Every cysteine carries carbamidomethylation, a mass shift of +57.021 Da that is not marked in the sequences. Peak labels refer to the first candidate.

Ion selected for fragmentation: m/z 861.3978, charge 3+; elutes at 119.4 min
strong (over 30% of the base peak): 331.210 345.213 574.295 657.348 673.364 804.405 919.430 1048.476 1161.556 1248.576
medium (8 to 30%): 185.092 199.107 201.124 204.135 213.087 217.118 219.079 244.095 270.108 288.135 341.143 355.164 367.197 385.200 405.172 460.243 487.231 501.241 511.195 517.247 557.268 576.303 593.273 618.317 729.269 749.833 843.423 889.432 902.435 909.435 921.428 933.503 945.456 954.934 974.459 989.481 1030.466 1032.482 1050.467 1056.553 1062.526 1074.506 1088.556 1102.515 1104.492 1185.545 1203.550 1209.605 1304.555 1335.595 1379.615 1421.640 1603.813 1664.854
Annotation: 201.124 is SL internal; 219.079 is MS internal; 244.095 is NE internal; 331.210 is y3; 517.247 is b5; 557.268 is y5-NH3; 574.295 is y5; 593.273 is b11-H2O++; 673.364 is y6; 804.405 is y7; 919.430 is y8; 974.459 is b8; 1030.466 is y9-H2O; 1048.476 is y9; 1074.506 is y19-NH3++; 1102.515 is b10; 1161.556 is y10; 1185.545 is b11-H2O; 1203.550 is b11; 1248.576 is y11; 1379.615 is y12; 1421.640 is b13
Top hit: VGM[+15.9949]NVRWDGATMSLEDMVNEGVR - probable, 95%
Mods: oxidation on M3; Elemental formula: C106H172N32O37S3; Precursor mass error: -0.3 ppm; Backbone bonds with an ion: 12 of 22; Organism: Cupriavidus metallidurans; Neutral mass: 2581.172 Da; Order not shown by the fragments: V1-V5, R6-D8, G9-A10, N19-E20, G21-R23

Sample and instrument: The sample originates from Cupriavidus metallidurans CH34. Conditions of this sample: medium: Tris-buffered mineral salt medium with sodium gluconate. The digestion used trypsin. The measurements used Orbitrap Exploris 480 as the mass spectrometer and HCD for fragmentation.